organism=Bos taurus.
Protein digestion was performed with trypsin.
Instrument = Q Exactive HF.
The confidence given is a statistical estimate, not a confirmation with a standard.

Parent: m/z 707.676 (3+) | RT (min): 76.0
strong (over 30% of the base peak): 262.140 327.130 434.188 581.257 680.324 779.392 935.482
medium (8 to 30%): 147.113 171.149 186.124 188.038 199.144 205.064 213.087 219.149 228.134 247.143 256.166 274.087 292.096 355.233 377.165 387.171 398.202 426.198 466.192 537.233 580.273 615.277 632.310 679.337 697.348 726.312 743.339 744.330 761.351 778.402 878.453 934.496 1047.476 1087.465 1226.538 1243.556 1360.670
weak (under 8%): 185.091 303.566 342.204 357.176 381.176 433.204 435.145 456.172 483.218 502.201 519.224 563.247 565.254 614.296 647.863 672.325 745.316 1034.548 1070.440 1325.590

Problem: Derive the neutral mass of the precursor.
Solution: Computed: 2120.006 Da. Method: (m/z − 1.00728) × 3.

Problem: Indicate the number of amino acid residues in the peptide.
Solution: It has 20 residues.

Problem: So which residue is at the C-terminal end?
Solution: K, that is, lysine.

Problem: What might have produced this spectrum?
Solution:
* GM[+15.9949]SLNLEPDNVGVVVFGN[+0.9840]DK (99%)

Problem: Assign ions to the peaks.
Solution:
147.113	y1
262.140	y2
377.165	y3
434.188	y4
581.257	y5
680.324	y6
779.392	y7
878.453	y8
935.482	y9
1034.548	y10
1360.670	y13
205.064	b2
292.096	b3
519.224	b5
632.310	b6
761.351	b7
1087.465	b10
1243.556	b12
563.247	y5-18
672.325	y13-17(2+)
274.087	b3-18
387.171	b4-18
502.201	b5-17
614.296	b6-18
615.277	b6-17
697.348	b7-64
743.339	b7-18
744.330	b7-17
1070.440	b10-17
1226.538	b12-17
1325.590	b13-17
171.149	internal VV-28
185.091	internal PD-28
199.144	internal VV
213.087	internal PD
219.149	internal VF-28
228.134	internal LN
247.143	internal VF
256.166	internal VGV
327.130	internal PDN
355.233	internal VGVV
357.176	internal NLE
426.198	internal PDNV
456.172	internal EPDN
483.218	internal PDNVG

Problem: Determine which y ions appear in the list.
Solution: y1, y2, y3, y4, y5, y6, y7, y8, y9, y10 and y13.